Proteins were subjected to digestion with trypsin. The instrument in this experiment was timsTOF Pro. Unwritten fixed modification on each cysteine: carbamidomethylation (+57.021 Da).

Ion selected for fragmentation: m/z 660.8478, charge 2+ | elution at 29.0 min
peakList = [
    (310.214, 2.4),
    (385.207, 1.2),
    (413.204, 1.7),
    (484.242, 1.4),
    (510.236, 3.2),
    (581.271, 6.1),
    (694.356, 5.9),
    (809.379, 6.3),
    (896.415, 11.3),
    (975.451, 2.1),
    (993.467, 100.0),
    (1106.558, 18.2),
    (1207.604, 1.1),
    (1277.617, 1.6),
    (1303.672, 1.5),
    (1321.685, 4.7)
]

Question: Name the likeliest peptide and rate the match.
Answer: LTIPSDLAYGDR (0.99)

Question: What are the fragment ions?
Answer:
| m/z | ion |
|---|---|
| 510.24 | y4 |
| 581.27 | y5 |
| 694.36 | y6 |
| 809.38 | y7 |
| 896.42 | y8 |
| 993.47 | y9 |
| 1106.56 | y10 |
| 1207.60 | y11 |
| 975.45 | y9-H2O |
| 310.21 | b3-H2O |
| 413.20 | IPSD internal |
| 484.24 | PSDLA internal |

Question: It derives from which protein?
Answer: peptidylprolyl isomerase (AM587_10015525, A0A0W8DXI8), residues 108 to 119; the same sequence is also encoded elsewhere (other genes: 1).

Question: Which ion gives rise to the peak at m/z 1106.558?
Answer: The annotation at m/z 1106.558 is y10, which stands for the last 10 residues (IPSDLAYGDR), charge 1+.

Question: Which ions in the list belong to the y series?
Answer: y4, y5, y6, y7, y8, y9, y10 and y11.